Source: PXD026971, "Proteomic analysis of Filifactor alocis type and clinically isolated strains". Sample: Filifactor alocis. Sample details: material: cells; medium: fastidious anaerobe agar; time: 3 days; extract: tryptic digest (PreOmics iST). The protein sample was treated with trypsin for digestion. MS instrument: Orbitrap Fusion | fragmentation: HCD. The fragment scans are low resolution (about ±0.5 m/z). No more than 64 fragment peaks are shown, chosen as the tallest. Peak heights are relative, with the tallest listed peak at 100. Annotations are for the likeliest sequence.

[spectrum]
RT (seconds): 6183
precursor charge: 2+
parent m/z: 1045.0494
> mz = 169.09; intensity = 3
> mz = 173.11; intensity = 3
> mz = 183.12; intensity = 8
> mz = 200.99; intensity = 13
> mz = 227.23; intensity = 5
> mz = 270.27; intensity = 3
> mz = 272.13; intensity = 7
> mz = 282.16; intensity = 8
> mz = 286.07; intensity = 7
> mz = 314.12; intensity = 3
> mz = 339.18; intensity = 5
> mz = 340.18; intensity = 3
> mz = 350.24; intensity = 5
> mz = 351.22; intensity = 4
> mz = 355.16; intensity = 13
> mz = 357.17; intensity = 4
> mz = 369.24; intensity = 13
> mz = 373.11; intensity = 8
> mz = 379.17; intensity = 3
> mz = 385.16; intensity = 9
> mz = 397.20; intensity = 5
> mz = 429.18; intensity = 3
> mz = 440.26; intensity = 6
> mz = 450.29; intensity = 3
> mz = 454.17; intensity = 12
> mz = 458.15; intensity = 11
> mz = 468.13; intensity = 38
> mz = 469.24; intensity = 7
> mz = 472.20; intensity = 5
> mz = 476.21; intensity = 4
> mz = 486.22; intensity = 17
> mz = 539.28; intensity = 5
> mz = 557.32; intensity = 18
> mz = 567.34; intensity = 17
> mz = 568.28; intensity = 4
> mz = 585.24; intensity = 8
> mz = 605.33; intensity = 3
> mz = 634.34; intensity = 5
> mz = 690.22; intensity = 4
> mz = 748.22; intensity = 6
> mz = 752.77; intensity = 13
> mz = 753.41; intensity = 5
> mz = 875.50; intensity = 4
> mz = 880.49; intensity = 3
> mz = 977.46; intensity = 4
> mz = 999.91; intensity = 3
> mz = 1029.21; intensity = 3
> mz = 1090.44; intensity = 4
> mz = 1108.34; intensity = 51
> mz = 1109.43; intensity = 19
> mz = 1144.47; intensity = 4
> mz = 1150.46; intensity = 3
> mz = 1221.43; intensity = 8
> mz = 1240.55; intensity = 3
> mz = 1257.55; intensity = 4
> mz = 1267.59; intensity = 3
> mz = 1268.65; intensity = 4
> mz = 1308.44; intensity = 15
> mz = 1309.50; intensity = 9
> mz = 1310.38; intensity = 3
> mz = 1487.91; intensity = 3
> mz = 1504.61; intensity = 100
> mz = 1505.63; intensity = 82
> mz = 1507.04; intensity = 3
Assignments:
y(4)	476.21
y(9)	1108.34
y(10)	1221.43
y(11)	1308.44
y(13)	1504.61
y(13)^2	752.77
b(2)	200.99
b(5)	472.20
b(6)	585.24
y(4)-18	458.15
y(9)-18	1090.44
b(2)-18	183.12
b(3)-18	282.16
b(4)-18	397.20
b(5)-18	454.17
a(2)	173.11
a(3)	272.13
a(6)	557.32
a(8)	753.41
y(9) M+1	1109.43
y(11) M+1	1309.50
y(13) M+1	1505.63
Likeliest peptide: VTVDGIPVSLPMQFEDITK
Match probability: 99%
Chemical formula: C94H153N21O30S
Calculated mass: 2088.0813 Da
Cleavages seen: 7 of 18
Source protein: Uncharacterized protein (HMPREF0389_01577, D6GTY7)
Position in protein: 138-156
Organism: Filifactor alocis
Observed mass: 2088.084 Da